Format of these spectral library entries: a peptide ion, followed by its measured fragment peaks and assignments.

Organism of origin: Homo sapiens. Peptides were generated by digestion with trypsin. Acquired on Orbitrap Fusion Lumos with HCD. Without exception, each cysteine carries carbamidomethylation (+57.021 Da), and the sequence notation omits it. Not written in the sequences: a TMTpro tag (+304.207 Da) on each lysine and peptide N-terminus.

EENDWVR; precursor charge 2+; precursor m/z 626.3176
BEGIN PEAKS
mz: 115.0866; rel_int: 12
mz: 116.0707; rel_int: 21
mz: 121.1645; rel_int: 23
mz: 121.2754; rel_int: 26
mz: 121.3869; rel_int: 11
mz: 121.6100; rel_int: 13
mz: 121.7215; rel_int: 15
mz: 121.8330; rel_int: 18
mz: 121.9442; rel_int: 15
mz: 142.0975; rel_int: 25
mz: 157.1083; rel_int: 14; ann: y1-H2O
mz: 158.0923; rel_int: 54; ann: y1-NH3
mz: 159.0916; rel_int: 271; ann: imm(W)
mz: 175.1188; rel_int: 507; ann: y1
mz: 178.4039; rel_int: 146
mz: 178.4107; rel_int: 152
mz: 179.1695; rel_int: 10
mz: 187.0862; rel_int: 10
mz: 230.1700; rel_int: 59
mz: 233.1799; rel_int: 32
mz: 257.1607; rel_int: 75; ann: y2-NH3
mz: 258.1601; rel_int: 39
mz: 274.1872; rel_int: 60; ann: y2
mz: 286.1546; rel_int: 20
mz: 302.1133; rel_int: 18
mz: 305.2142; rel_int: 23; ann: tag ion
mz: 341.1092; rel_int: 13; ann: int. END-H2O
mz: 359.1193; rel_int: 33; ann: int. END
mz: 396.6886; rel_int: 19
mz: 406.2623; rel_int: 21; ann: a1
mz: 416.1562; rel_int: 21; ann: int. NDW
mz: 425.2286; rel_int: 24
mz: 426.2134; rel_int: 22
mz: 434.2570; rel_int: 123; ann: b1
mz: 443.2398; rel_int: 48; ann: y3-NH3
mz: 451.3216; rel_int: 10
mz: 460.2662; rel_int: 1000; ann: y3
mz: 467.2170; rel_int: 25
mz: 470.2501; rel_int: 13
mz: 475.7303; rel_int: 35
mz: 489.7286; rel_int: 14
mz: 499.1930; rel_int: 10
mz: 517.2043; rel_int: 12
mz: 535.3055; rel_int: 20; ann: a2
mz: 540.2560; rel_int: 10
mz: 545.1977; rel_int: 15; ann: int. ENDW
mz: 548.3721; rel_int: 27
mz: 558.2662; rel_int: 30; ann: y4-NH3
mz: 563.2994; rel_int: 76; ann: b2
mz: 575.2932; rel_int: 37; ann: y4
mz: 580.3251; rel_int: 13
mz: 605.3068; rel_int: 13
mz: 617.3124; rel_int: 40; ann: precursor-H2O²⁺
mz: 617.8065; rel_int: 29; ann: precursor-NH3²⁺
mz: 631.2346; rel_int: 11
mz: 632.2329; rel_int: 15
mz: 655.2839; rel_int: 14
mz: 672.3093; rel_int: 45; ann: y5-NH3
mz: 677.3424; rel_int: 61; ann: b3
mz: 689.3356; rel_int: 164; ann: y5
mz: 694.3706; rel_int: 10
mz: 720.3832; rel_int: 22
mz: 774.3564; rel_int: 10; ann: b4-H2O
mz: 791.3676; rel_int: 11
mz: 792.3688; rel_int: 837; ann: b4
mz: 800.3666; rel_int: 12; ann: y6-H2O
mz: 818.3192; rel_int: 10
mz: 818.3779; rel_int: 196; ann: y6
mz: 849.3903; rel_int: 17
mz: 920.4611; rel_int: 14
mz: 947.4206; rel_int: 37
mz: 948.4551; rel_int: 31
mz: 950.4520; rel_int: 71; ann: a5
mz: 961.4208; rel_int: 14; ann: b5-NH3
mz: 978.4471; rel_int: 204; ann: b5
mz: 1001.4298; rel_int: 19
mz: 1004.4406; rel_int: 31
mz: 1019.4534; rel_int: 52
mz: 1022.4638; rel_int: 80
mz: 1031.4502; rel_int: 11
mz: 1036.4762; rel_int: 11
mz: 1049.5187; rel_int: 20
mz: 1072.4706; rel_int: 52
mz: 1073.4656; rel_int: 195
mz: 1076.4749; rel_int: 87
mz: 1078.4812; rel_int: 92
mz: 1079.4840; rel_int: 154
mz: 1089.4935; rel_int: 196
mz: 1090.4906; rel_int: 774
mz: 1091.4899; rel_int: 958
mz: 1094.5006; rel_int: 490
mz: 1095.5040; rel_int: 557
mz: 1096.5079; rel_int: 750
mz: 1117.4879; rel_int: 18
mz: 1118.4871; rel_int: 34
mz: 1119.4865; rel_int: 60
mz: 1120.4878; rel_int: 62
mz: 1122.4952; rel_int: 51
mz: 1124.5016; rel_int: 46
END PEAKS
Estimated probability: 99%

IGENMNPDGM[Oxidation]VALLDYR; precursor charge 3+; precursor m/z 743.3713
BEGIN PEAKS
mz: 110.0711; rel_int: 29
mz: 136.0754; rel_int: 38; ann: imm(Y)
mz: 175.1185; rel_int: 117; ann: y1
mz: 178.4034; rel_int: 409
mz: 178.4101; rel_int: 840
mz: 185.0917; rel_int: 29; ann: int. PD-CO
mz: 195.0757; rel_int: 26
mz: 213.0864; rel_int: 101; ann: int. PD
mz: 219.1156; rel_int: 23
mz: 230.1697; rel_int: 57
mz: 246.0903; rel_int: 42; ann: int. NM
mz: 255.1447; rel_int: 39
mz: 270.1080; rel_int: 187; ann: int. PDG
mz: 272.1711; rel_int: 26
mz: 293.0761; rel_int: 58
mz: 305.2142; rel_int: 89; ann: tag ion
mz: 307.1396; rel_int: 52
mz: 321.1552; rel_int: 44; ann: y2-NH3
mz: 338.1817; rel_int: 970; ann: y2
mz: 353.1456; rel_int: 31
mz: 390.3031; rel_int: 153; ann: a1
mz: 399.1326; rel_int: 78
mz: 417.1432; rel_int: 136; ann: int. PDGM[Oxidation]
mz: 418.2980; rel_int: 548; ann: b1
mz: 425.2261; rel_int: 40
mz: 449.7325; rel_int: 29
mz: 451.3198; rel_int: 69
mz: 453.2083; rel_int: 117; ann: y3
mz: 475.3195; rel_int: 136; ann: b2
mz: 488.2167; rel_int: 46
mz: 498.2013; rel_int: 25
mz: 516.2122; rel_int: 38; ann: int. PDGM[Oxidation]V
mz: 523.2506; rel_int: 35
mz: 566.2927; rel_int: 91; ann: y4
mz: 576.3678; rel_int: 50; ann: a3
mz: 579.7745; rel_int: 106
mz: 581.3755; rel_int: 98
mz: 587.2481; rel_int: 32; ann: int. PDGM[Oxidation]VA
mz: 601.3129; rel_int: 50; ann: y11-CH4SO²⁺
mz: 603.3602; rel_int: 26
mz: 604.3622; rel_int: 337; ann: b3
mz: 607.7930; rel_int: 27
mz: 608.2865; rel_int: 45
mz: 616.7980; rel_int: 23
mz: 621.3890; rel_int: 26
mz: 633.3123; rel_int: 100; ann: y11²⁺
mz: 679.3764; rel_int: 197; ann: y5
mz: 690.4094; rel_int: 74; ann: a4
mz: 700.3939; rel_int: 37; ann: b4-H2O
mz: 710.9755; rel_int: 30
mz: 711.4786; rel_int: 70
mz: 717.4044; rel_int: 51
mz: 718.4050; rel_int: 1000; ann: b4
mz: 750.4131; rel_int: 447; ann: y6
mz: 821.4501; rel_int: 93; ann: a5
mz: 842.4633; rel_int: 34
mz: 849.4442; rel_int: 243; ann: b5
mz: 849.4881; rel_int: 133; ann: y7
mz: 864.4442; rel_int: 25
mz: 866.4711; rel_int: 49
mz: 904.4742; rel_int: 63
mz: 918.4659; rel_int: 77
mz: 928.4456; rel_int: 33
mz: 932.5179; rel_int: 67; ann: y8-CH4SO
mz: 935.4932; rel_int: 91; ann: a6
mz: 945.4755; rel_int: 30; ann: b6-H2O
mz: 946.4606; rel_int: 106; ann: b6-NH3
mz: 962.4902; rel_int: 25
mz: 963.4880; rel_int: 557; ann: b6
mz: 989.5396; rel_int: 337; ann: y9-CH4SO
mz: 996.5187; rel_int: 30; ann: y8
mz: 1053.5380; rel_int: 141; ann: y9
mz: 1067.5529; rel_int: 120
mz: 1068.5568; rel_int: 278
mz: 1104.5667; rel_int: 162; ann: y10-CH4SO
mz: 1114.5486; rel_int: 48; ann: precursor²⁺
mz: 1115.6158; rel_int: 24
mz: 1168.5647; rel_int: 100; ann: y10
mz: 1175.5701; rel_int: 42; ann: b8
mz: 1181.6403; rel_int: 24
mz: 1183.6075; rel_int: 80
mz: 1201.6184; rel_int: 499; ann: y11-CH4SO
mz: 1214.6866; rel_int: 26
mz: 1232.5874; rel_int: 25; ann: b9
mz: 1247.6106; rel_int: 26; ann: y11-H2O
mz: 1265.6183; rel_int: 215; ann: y11
mz: 1270.6495; rel_int: 25
mz: 1313.6998; rel_int: 30
mz: 1315.6624; rel_int: 41; ann: y12-CH4SO
mz: 1323.7131; rel_int: 67
mz: 1324.7094; rel_int: 123
mz: 1326.6241; rel_int: 38
mz: 1327.7222; rel_int: 44
mz: 1328.7192; rel_int: 106
mz: 1329.7236; rel_int: 109
mz: 1330.7288; rel_int: 130
mz: 1379.6544; rel_int: 24; ann: y12
mz: 1390.6326; rel_int: 26
mz: 1821.5117; rel_int: 30
mz: 1889.1204; rel_int: 44
END PEAKS
Estimated probability: 99%

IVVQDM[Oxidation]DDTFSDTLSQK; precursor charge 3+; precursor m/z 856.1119
BEGIN PEAKS
mz: 120.0805; rel_int: 186; ann: imm(F)
mz: 136.0754; rel_int: 52
mz: 175.1185; rel_int: 32
mz: 178.4048; rel_int: 495
mz: 178.4115; rel_int: 190
mz: 187.1434; rel_int: 34
mz: 199.7846; rel_int: 27
mz: 217.0812; rel_int: 82; ann: int. DT
mz: 221.1279; rel_int: 32
mz: 230.1695; rel_int: 67
mz: 233.1796; rel_int: 29
mz: 235.1067; rel_int: 38; ann: int. FS
mz: 263.0688; rel_int: 63; ann: int. DM[Oxidation]
mz: 286.1027; rel_int: 60; ann: int. SDT-H2O
mz: 304.1130; rel_int: 88; ann: int. SDT
mz: 305.2137; rel_int: 109; ann: tag ion
mz: 314.0976; rel_int: 59; ann: int. DDT-H2O
mz: 332.1080; rel_int: 34; ann: int. DDT
mz: 333.7086; rel_int: 28; ann: y3²⁺
mz: 374.1008; rel_int: 35
mz: 377.7114; rel_int: 28
mz: 378.0955; rel_int: 93; ann: int. DM[Oxidation]D
mz: 388.2869; rel_int: 37
mz: 390.3029; rel_int: 43; ann: a1
mz: 418.2981; rel_int: 331; ann: b1
mz: 430.2627; rel_int: 35
mz: 433.1708; rel_int: 56
mz: 434.2541; rel_int: 33
mz: 450.3170; rel_int: 36
mz: 451.1808; rel_int: 38; ann: int. DTFS
mz: 451.3197; rel_int: 565; ann: y1
mz: 461.1328; rel_int: 31
mz: 489.3714; rel_int: 44; ann: a2
mz: 493.1227; rel_int: 78; ann: int. DM[Oxidation]DD
mz: 503.7804; rel_int: 44
mz: 506.1539; rel_int: 27; ann: int. QDM[Oxidation]D
mz: 516.3645; rel_int: 34
mz: 517.3669; rel_int: 551; ann: b2
mz: 548.3716; rel_int: 53
mz: 562.3514; rel_int: 101; ann: y2-NH3
mz: 576.1588; rel_int: 55
mz: 579.3780; rel_int: 320; ann: y2
mz: 586.8083; rel_int: 33
mz: 594.1699; rel_int: 29
mz: 615.4326; rel_int: 32
mz: 616.4350; rel_int: 607; ann: b3
mz: 619.3204; rel_int: 36
mz: 628.3287; rel_int: 84
mz: 637.3342; rel_int: 69
mz: 648.3988; rel_int: 40; ann: y3-H2O
mz: 649.3828; rel_int: 46; ann: y3-NH3
mz: 660.3270; rel_int: 113
mz: 665.4077; rel_int: 61
mz: 666.4103; rel_int: 1000; ann: y3
mz: 669.3322; rel_int: 316
mz: 669.3995; rel_int: 35
mz: 688.3651; rel_int: 27
mz: 700.8712; rel_int: 29
mz: 704.2183; rel_int: 36
mz: 716.5002; rel_int: 40; ann: a4
mz: 719.8638; rel_int: 50
mz: 720.2523; rel_int: 27
mz: 735.8864; rel_int: 30
mz: 744.4940; rel_int: 438; ann: b4
mz: 745.3785; rel_int: 26
mz: 773.7820; rel_int: 39
mz: 779.4943; rel_int: 252; ann: y4
mz: 823.9792; rel_int: 36
mz: 839.7286; rel_int: 75
mz: 839.9792; rel_int: 75
mz: 851.4420; rel_int: 48
mz: 859.5207; rel_int: 272; ann: b5
mz: 864.4322; rel_int: 55
mz: 867.4990; rel_int: 34
mz: 880.5429; rel_int: 177; ann: y5
mz: 924.4899; rel_int: 72
mz: 929.5646; rel_int: 25
mz: 942.5565; rel_int: 31; ann: b6-CH4SO
mz: 977.5595; rel_int: 37; ann: y6-H2O
mz: 995.5701; rel_int: 94; ann: y6
mz: 1006.5554; rel_int: 109; ann: b6
mz: 1014.5087; rel_int: 38
mz: 1045.9293; rel_int: 26
mz: 1057.5831; rel_int: 59; ann: b7-CH4SO
mz: 1064.5900; rel_int: 58; ann: y7-H2O
mz: 1066.5836; rel_int: 41
mz: 1067.5962; rel_int: 67
mz: 1071.1268; rel_int: 26
mz: 1082.6016; rel_int: 223; ann: y7
mz: 1086.9192; rel_int: 27
mz: 1087.5897; rel_int: 26
mz: 1121.5819; rel_int: 86; ann: b7
mz: 1172.6113; rel_int: 67; ann: b8-CH4SO
mz: 1229.6700; rel_int: 68; ann: y8
mz: 1236.6110; rel_int: 150; ann: b8
mz: 1273.6642; rel_int: 42; ann: b9-CH4SO
mz: 1319.6514; rel_int: 65; ann: b9-H2O
mz: 1337.6586; rel_int: 97; ann: b9
mz: 1484.7269; rel_int: 47; ann: b10
mz: 1821.9036; rel_int: 25
END PEAKS
Estimated probability: 99%

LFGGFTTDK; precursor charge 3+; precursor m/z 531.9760
BEGIN PEAKS
mz: 118.1526; rel_int: 13
mz: 120.0806; rel_int: 362; ann: imm(F)
mz: 145.3926; rel_int: 12
mz: 147.5875; rel_int: 14
mz: 147.6928; rel_int: 13
mz: 156.1488; rel_int: 13
mz: 156.5086; rel_int: 14
mz: 156.6266; rel_int: 12
mz: 157.0963; rel_int: 13
mz: 160.1153; rel_int: 11
mz: 168.2368; rel_int: 12
mz: 171.0759; rel_int: 16
mz: 178.4030; rel_int: 282
mz: 178.4095; rel_int: 1000
mz: 178.7917; rel_int: 11
mz: 184.7721; rel_int: 12
mz: 185.0916; rel_int: 44
mz: 196.7390; rel_int: 14
mz: 199.7768; rel_int: 13
mz: 199.7835; rel_int: 25
mz: 205.3985; rel_int: 14
mz: 217.0810; rel_int: 17; ann: int. TD
mz: 217.5766; rel_int: 14
mz: 230.1697; rel_int: 20
mz: 246.5054; rel_int: 15
mz: 249.1226; rel_int: 18; ann: int. FT
mz: 284.9668; rel_int: 13
mz: 305.2136; rel_int: 45; ann: tag ion
mz: 311.6971; rel_int: 42
mz: 316.1936; rel_int: 13
mz: 324.6910; rel_int: 16
mz: 366.7135; rel_int: 67
mz: 388.2881; rel_int: 26
mz: 390.3024; rel_int: 48; ann: a1
mz: 403.2742; rel_int: 18
mz: 418.2977; rel_int: 203; ann: b1
mz: 422.2736; rel_int: 14
mz: 451.3192; rel_int: 237; ann: y1
mz: 464.2666; rel_int: 20
mz: 488.2754; rel_int: 24
mz: 491.7870; rel_int: 25
mz: 514.2977; rel_int: 15
mz: 519.9687; rel_int: 23
mz: 556.2606; rel_int: 17
mz: 565.3667; rel_int: 89; ann: b2
mz: 566.3459; rel_int: 259; ann: y2
mz: 577.5510; rel_int: 18
mz: 604.3631; rel_int: 18
mz: 622.3888; rel_int: 75; ann: b3
mz: 649.3818; rel_int: 19; ann: y3-H2O
mz: 651.4136; rel_int: 30; ann: a4
mz: 663.4265; rel_int: 17
mz: 667.3933; rel_int: 164; ann: y3
mz: 679.4088; rel_int: 425; ann: b4
mz: 732.4204; rel_int: 46
mz: 768.4410; rel_int: 37; ann: y4
mz: 794.8484; rel_int: 13
mz: 798.4819; rel_int: 105; ann: a5
mz: 823.4059; rel_int: 15
mz: 826.4761; rel_int: 118; ann: b5
mz: 908.4548; rel_int: 25
mz: 909.5153; rel_int: 40; ann: b6-H2O
mz: 927.5272; rel_int: 19; ann: b6
mz: 929.4223; rel_int: 33
mz: 936.0055; rel_int: 17
mz: 962.7612; rel_int: 18
mz: 1308.3788; rel_int: 16
mz: 1467.6160; rel_int: 17
END PEAKS
Estimated probability: 99%